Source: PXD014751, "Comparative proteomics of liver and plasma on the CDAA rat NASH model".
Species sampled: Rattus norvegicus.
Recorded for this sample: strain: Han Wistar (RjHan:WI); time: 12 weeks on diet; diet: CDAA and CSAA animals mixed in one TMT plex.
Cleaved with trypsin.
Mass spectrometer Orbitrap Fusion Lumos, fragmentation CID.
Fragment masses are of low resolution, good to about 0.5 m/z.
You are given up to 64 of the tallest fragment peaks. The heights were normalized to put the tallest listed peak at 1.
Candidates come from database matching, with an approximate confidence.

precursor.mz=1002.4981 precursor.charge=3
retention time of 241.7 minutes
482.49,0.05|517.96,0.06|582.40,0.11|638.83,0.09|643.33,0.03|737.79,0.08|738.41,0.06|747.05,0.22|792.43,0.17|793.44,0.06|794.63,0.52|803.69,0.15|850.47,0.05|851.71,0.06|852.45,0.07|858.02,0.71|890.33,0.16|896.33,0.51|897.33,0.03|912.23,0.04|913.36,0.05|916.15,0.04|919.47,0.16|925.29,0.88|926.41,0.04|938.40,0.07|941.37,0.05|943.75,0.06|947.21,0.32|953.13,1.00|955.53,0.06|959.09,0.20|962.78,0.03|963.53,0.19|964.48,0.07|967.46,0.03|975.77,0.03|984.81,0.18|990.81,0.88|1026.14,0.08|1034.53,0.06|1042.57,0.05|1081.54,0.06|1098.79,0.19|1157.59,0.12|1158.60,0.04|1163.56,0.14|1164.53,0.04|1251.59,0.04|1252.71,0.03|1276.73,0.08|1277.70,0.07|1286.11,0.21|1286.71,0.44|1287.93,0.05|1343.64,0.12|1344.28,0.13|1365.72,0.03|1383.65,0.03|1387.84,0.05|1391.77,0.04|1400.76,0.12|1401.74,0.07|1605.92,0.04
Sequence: [+229.1629]-TAFDDAIAELDTLNEDSYK[+229.1629]DSTL
Estimated confidence: very high
PTMs: a TMT 6/10/11-plex tag on the N-terminus and a TMT 6/10/11-plex tag on K19
Formula: C125[13C]8H207N27[15N]2O49
Monoisotopic mass: 3004.4807 Da
Intensity explained: 47%
Bond coverage: 15 of 22
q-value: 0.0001
Species: Rattus norvegicus
Precursor neutral mass: 3004.472 Da
Cleavage: one end was not made by the enzyme
Residues whose order the peaks leave open: T1-A6, S21-L23
Peak labels: [(582.40, "b9 2+"), (638.83, "b10 2+"), (737.79, "b12-H2O 2+"), (747.05, "b12 2+"), (792.43, "y5"), (793.44, "y5 isotope"), (794.63, "b13-H2O 2+"), (803.69, "b13 2+"), (850.47, "b6"), (916.15, "b15-H2O 2+"), (925.29, "b15 2+"), (955.53, "y6"), (963.53, "b7"), (964.48, "b7 isotope"), (1026.14, "b17 2+"), (1034.53, "b8"), (1042.57, "y7"), (1098.79, "b18-H2O 2+"), (1157.59, "y8"), (1158.60, "y8 isotope"), (1163.56, "b9"), (1164.53, "b9 isotope"), (1276.73, "b10"), (1277.70, "b10 isotope"), (1286.11, "b19 2+"), (1286.71, "y9"), (1343.64, "b20 2+"), (1383.65, "y10-NH3"), (1391.77, "b11"), (1400.76, "y10"), (1401.74, "y10 isotope"), (1605.92, "b13")]